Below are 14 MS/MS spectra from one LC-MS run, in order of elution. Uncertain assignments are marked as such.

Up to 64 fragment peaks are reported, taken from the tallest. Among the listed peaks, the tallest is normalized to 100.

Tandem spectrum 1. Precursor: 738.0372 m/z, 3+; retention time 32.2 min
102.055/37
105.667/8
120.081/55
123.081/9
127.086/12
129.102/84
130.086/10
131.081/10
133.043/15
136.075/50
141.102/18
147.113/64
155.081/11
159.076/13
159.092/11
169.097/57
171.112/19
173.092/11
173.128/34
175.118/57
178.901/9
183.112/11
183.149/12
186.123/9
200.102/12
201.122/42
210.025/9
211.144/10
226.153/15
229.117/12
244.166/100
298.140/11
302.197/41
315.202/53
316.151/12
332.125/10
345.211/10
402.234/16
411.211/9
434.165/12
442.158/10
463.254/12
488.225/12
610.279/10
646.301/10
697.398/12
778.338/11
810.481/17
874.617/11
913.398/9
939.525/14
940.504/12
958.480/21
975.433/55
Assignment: KLAQQQIEPAEPTMADDTPK isolated at M+1
ID confidence: highly likely, 90%
Share of listed intensity explained: 37%
Identified fragments:
  147.113 y1
  244.166 y2
  345.211 y3
  646.301 y6
  975.433 y9
  488.225 y9²⁺
  697.398 b6
  810.481 b7
  939.525 b8
  129.102 y1-H2O
  130.086 y1-NH3
  226.153 y2-H2O
  298.140 internal EPA
  102.055 Imm-E

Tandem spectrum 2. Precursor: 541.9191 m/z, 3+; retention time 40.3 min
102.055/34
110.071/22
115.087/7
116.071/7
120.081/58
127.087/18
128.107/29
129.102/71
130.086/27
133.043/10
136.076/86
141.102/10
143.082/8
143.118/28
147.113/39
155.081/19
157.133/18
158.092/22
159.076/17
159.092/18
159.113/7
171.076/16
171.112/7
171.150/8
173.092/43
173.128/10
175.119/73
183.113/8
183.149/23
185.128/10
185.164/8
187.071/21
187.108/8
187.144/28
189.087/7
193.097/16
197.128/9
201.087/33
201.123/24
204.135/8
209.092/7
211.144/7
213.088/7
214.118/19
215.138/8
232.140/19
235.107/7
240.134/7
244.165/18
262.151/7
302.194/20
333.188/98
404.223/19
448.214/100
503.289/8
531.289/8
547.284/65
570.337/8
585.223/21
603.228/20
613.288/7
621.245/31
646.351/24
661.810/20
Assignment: AETPLEEGEVVDASR and a sodium ion in place of a proton (+21.982 Da), position not fixed by the fragments
ID confidence: highly likely, 90%
Identified fragments:
  175.119 y1
  262.151 y2
  333.188 y3
  448.214 y4
  547.284 y5
  646.351 y6
  613.288 y11²⁺
  661.810 y12²⁺
  201.087 b2
  158.092 y1-NH3
  173.092 a2
  102.055 Imm-E

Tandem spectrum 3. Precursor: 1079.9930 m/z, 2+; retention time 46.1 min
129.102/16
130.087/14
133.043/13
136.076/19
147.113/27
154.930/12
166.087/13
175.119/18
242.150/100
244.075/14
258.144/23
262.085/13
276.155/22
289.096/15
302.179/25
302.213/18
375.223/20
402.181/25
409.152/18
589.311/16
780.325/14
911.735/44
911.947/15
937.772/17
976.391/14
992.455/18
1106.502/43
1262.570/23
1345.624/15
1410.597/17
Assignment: IQC(+57.02)TFVM(+15.99)GVNNSSDDVVEK isolated at M+1
ID confidence: almost certain, 99%
Share of listed intensity explained: 60%
Identified fragments:
  147.113 y1
  276.155 y2
  375.223 y3
  992.455 y9
  1106.502 y10
  242.150 b2
  402.181 b3
  129.102 y1-H2O
  130.087 y1-NH3
  258.144 y2-H2O
  1345.624 y13-CH4SO
  244.075 internal C(+57.02)T-H2O
  262.085 internal C(+57.02)T
  289.096 internal QC(+57.02)
  409.152 internal C(+57.02)TF
  133.043 Imm-C(cam)

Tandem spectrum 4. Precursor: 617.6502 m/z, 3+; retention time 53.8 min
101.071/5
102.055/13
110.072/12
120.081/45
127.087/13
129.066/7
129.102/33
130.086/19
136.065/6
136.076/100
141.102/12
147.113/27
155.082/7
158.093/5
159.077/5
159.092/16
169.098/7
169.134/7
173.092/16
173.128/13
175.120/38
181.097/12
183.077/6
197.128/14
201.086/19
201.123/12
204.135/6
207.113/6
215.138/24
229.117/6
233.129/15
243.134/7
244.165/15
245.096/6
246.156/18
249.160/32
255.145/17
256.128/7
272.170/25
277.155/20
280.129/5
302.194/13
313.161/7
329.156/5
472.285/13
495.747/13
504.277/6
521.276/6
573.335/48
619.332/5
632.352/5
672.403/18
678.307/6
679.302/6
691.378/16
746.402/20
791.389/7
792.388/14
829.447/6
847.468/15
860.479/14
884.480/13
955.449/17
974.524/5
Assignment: EAPASAFTTNSTVTSIPR isolated at M+1
ID confidence: highly likely, 90%
Share of listed intensity explained: 31%
Identified fragments:
  175.120 y1
  272.170 y2
  472.285 y4
  573.335 y5
  672.403 y6
  860.479 y8
  974.524 y9
  201.086 b2
  158.093 y1-NH3
  255.145 y2-NH3
  183.077 b2-H2O
  280.129 b3-H2O
  102.055 a1
  173.092 a2
  256.128 internal PAS
  120.081 Imm-F

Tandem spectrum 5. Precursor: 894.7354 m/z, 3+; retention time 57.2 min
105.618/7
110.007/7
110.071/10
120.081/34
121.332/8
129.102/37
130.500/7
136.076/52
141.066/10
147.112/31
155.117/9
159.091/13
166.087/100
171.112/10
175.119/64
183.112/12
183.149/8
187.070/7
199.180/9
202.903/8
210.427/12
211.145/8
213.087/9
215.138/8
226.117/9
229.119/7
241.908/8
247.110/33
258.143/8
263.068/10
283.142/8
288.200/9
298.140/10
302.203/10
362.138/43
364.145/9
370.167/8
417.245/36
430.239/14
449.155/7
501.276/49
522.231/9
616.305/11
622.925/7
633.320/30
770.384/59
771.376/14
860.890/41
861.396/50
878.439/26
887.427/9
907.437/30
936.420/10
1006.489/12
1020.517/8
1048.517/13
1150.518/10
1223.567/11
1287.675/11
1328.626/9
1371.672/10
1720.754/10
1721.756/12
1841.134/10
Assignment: VM(+15.99)DWGELNPTEEDELHHTDLER isolated at M+1
ID confidence: highly likely, 85%
Share of listed intensity explained: 39%
Identified fragments:
  175.119 y1
  417.245 y3
  633.320 y5
  770.384 y6
  907.437 y7
  1020.517 y8
  1720.754 y14
  860.890 y14²⁺
  247.110 b2
  362.138 b3
  183.112 b2-CH4SO
  298.140 b3-CH4SO
  110.071 Imm-H
  159.091 Imm-W
  861.396 y14²⁺+i
  1721.756 y14+i

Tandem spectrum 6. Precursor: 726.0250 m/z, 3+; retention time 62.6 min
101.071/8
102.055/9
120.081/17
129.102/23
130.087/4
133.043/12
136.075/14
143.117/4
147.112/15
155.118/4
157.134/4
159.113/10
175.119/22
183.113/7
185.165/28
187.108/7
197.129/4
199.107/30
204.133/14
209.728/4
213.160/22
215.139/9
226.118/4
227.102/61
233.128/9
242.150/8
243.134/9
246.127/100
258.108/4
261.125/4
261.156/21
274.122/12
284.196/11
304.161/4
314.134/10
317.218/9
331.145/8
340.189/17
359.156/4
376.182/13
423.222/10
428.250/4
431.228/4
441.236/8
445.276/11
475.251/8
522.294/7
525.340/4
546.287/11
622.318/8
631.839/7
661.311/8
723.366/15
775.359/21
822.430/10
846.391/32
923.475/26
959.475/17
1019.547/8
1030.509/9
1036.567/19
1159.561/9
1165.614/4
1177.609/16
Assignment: VLAAGIEM(+15.99)SQEALANDEIER isolated at M+1
ID confidence: almost certain, 98%
Share of listed intensity explained: 26%
Identified fragments:
  175.119 y1
  304.161 y2
  546.287 y4
  661.311 y5
  775.359 y6
  846.391 y7
  959.475 y8
  1030.509 y9
  1159.561 y10
  213.160 b2
  284.196 b3
  525.340 b6
  185.165 a2
  242.150 internal AGI
  101.071 Imm-Q
  102.055 Imm-E

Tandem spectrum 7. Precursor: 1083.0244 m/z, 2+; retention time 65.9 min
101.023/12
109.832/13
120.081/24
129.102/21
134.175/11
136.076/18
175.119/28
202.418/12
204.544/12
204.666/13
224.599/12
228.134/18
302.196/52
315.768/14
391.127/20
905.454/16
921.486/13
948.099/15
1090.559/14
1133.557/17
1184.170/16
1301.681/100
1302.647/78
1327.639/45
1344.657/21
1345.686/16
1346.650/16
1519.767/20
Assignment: VAGM(+15.99)DLFAPNPDINK(+43.01)YGQR
ID confidence: less likely, 30%
Identified fragments:
  175.119 y1
  921.486 y7
  1133.557 y9
  1344.657 y11
  228.134 b3
  1327.639 y11-NH3
  391.127 internal AGM(+15.99)D
  120.081 Imm-F
  136.076 Imm-Y

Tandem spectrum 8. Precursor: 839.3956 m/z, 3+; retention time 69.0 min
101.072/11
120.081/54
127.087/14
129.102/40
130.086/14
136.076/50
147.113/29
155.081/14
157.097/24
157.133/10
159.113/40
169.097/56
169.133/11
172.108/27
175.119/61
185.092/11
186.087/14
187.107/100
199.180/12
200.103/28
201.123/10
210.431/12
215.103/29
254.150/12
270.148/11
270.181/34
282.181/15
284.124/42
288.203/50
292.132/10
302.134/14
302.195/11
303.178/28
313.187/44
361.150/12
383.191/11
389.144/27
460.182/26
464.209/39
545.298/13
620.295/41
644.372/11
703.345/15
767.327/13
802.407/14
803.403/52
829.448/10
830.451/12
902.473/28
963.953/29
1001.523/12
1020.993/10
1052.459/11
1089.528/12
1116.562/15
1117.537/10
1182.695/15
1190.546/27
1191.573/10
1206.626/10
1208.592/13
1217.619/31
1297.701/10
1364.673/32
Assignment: DVSVETPAIANYTTGEVM(+15.99)GVSSDR isolated at M+2
ID confidence: highly likely, 85%
Share of listed intensity explained: 33%
Identified fragments:
  175.119 y1
  464.209 y4
  620.295 y6
  767.327 y7
  1052.459 y10
  215.103 b2
  302.134 b3
  802.407 y8-CH4SO
  1191.573 y23-NH3²⁺
  284.124 b3-H2O
  383.191 b4-H2O
  187.107 a2
  282.181 internal PAI
  136.076 Imm-Y
  803.403 y8-CH4SO+i

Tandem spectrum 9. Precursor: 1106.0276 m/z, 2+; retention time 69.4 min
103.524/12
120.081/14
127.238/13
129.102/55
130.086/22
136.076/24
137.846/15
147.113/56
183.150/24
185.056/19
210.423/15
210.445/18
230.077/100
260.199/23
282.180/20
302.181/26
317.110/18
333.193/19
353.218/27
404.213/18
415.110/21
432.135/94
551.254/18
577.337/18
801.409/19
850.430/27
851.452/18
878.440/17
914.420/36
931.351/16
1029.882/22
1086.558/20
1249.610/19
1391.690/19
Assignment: DNSDLPIAAYHVSGEYAM(+15.99)IK isolated at M+1
ID confidence: more likely than not, 80%
Identified fragments:
  147.113 y1
  260.199 y2
  914.420 y8
  230.077 b2
  317.110 b3
  432.135 b4
  129.102 y1-H2O
  130.086 y1-NH3
  577.337 y5-CH4SO
  850.430 y8-CH4SO
  1086.558 y10-CH4SO
  1391.690 y13-CH4SO
  415.110 b4-NH3
  282.180 internal PIA
  353.218 internal PIAA
  136.076 Imm-Y

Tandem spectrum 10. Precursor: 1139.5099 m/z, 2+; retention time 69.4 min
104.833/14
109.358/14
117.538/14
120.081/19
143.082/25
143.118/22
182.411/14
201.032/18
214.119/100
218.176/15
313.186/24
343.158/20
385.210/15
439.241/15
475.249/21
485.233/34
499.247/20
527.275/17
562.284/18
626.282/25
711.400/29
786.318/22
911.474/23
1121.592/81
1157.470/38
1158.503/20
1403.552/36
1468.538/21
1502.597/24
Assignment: AAAVGDILVMDGSGAYC(+57.02)SGM(+15.99)STK isolated at M+1
ID confidence: highly likely, 90%
Share of listed intensity explained: 46%
Identified fragments:
  626.282 y6
  786.318 y7
  143.082 b2
  214.119 b3
  313.186 b4
  485.233 b6
  711.400 b8
  475.249 y5-CH4SO
  562.284 y6-CH4SO
  1403.552 y14-CH4SO
  385.210 internal VGDI

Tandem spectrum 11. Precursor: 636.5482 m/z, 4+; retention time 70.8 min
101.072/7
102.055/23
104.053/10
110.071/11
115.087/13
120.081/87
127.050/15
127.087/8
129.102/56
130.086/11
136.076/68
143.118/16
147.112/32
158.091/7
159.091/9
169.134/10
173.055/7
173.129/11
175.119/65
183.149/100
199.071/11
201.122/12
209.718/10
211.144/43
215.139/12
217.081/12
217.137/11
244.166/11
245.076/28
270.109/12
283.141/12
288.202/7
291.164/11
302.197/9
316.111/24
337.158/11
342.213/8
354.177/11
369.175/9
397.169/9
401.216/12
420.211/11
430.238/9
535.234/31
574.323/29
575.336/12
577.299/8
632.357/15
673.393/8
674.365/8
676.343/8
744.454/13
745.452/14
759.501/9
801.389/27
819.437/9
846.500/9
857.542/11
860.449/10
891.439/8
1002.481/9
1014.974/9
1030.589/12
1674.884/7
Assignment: GDPIMSDSEFDSLKQDLKDEGSK isolated at M+2
ID confidence: highly likely, 90%
Share of listed intensity explained: 29%
Identified fragments:
  147.112 y1
  291.164 y3
  420.211 y4
  535.234 y5
  891.439 y8
  674.365 y12²⁺
  173.055 b2
  270.109 b3
  129.102 y1-H2O
  130.086 y1-NH3
  1002.481 y9-NH3
  101.072 Imm-Q
  102.055 Imm-E
  104.053 Imm-M
  120.081 Imm-F

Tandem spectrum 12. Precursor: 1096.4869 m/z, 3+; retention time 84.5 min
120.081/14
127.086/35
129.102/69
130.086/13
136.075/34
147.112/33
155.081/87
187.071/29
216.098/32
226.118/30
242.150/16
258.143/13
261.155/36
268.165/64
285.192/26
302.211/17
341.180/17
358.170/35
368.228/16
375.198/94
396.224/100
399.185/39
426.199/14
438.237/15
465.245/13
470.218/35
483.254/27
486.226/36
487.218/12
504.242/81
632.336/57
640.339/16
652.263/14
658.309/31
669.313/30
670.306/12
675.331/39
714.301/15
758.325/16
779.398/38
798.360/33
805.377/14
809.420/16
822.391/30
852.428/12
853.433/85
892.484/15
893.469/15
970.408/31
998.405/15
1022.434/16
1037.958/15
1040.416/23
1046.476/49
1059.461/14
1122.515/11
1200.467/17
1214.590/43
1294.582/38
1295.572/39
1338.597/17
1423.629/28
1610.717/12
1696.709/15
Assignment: unknown

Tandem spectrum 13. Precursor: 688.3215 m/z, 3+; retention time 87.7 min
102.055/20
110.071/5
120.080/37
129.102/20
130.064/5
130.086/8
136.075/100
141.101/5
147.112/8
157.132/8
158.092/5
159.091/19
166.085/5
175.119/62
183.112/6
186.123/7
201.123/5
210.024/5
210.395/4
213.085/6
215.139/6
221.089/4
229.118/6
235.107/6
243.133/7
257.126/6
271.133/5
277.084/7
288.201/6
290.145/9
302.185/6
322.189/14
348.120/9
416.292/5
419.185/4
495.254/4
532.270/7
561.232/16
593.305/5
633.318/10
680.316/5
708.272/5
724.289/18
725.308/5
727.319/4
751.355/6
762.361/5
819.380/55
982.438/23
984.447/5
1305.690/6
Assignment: NVM(+15.99)EAYIELYGETIEDR isolated at M+2
ID confidence: almost certain, 99%
Share of listed intensity explained: 61%
Identified fragments:
  175.119 y1
  290.145 y2
  419.185 y3
  532.270 y4
  633.318 y5
  762.361 y6
  819.380 y7
  982.438 y8
  561.232 b5
  724.289 b6
  158.092 y1-NH3
  186.123 a2
  215.139 internal TI
  221.089 internal YG
  235.107 internal AY
  243.133 internal IE
  277.084 internal M(+15.99)E
  348.120 internal M(+15.99)EA
  102.055 Imm-E
  136.075 Imm-Y

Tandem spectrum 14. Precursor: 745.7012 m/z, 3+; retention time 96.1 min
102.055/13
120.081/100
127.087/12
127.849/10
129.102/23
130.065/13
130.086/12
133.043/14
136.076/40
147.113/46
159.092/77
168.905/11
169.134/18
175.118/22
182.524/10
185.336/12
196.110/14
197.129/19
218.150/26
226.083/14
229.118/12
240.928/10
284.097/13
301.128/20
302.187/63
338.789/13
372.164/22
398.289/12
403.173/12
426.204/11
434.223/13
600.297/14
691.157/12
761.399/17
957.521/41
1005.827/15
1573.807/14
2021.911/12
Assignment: WNAVISGFENC(+57.02)PVLDVTN(+0.98)AK
ID confidence: highly likely, 90%
Share of listed intensity explained: 57%
Identified fragments:
  147.113 y1
  218.150 y2
  434.223 y4
  761.399 y7
  957.521 y9
  301.128 b2
  372.164 b3
  129.102 y1-H2O
  130.086 y1-NH3
  169.134 internal PV-CO
  197.129 internal PV
  229.118 internal LD
  102.055 Imm-E
  120.081 Imm-F
  133.043 Imm-C(cam)
  159.092 Imm-W

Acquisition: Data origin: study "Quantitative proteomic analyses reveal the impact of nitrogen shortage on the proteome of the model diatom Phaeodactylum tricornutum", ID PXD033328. The sample derives from Phaeodactylum tricornutum. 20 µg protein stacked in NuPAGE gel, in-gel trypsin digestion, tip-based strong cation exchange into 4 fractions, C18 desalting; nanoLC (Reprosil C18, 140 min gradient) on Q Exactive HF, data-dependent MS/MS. Experimental condition: strain: Pt1 CCMP2561; material: cells; time: 7 days. Enzyme: trypsin. Instrument used: Q Exactive HF. Fragmentation used: HCD.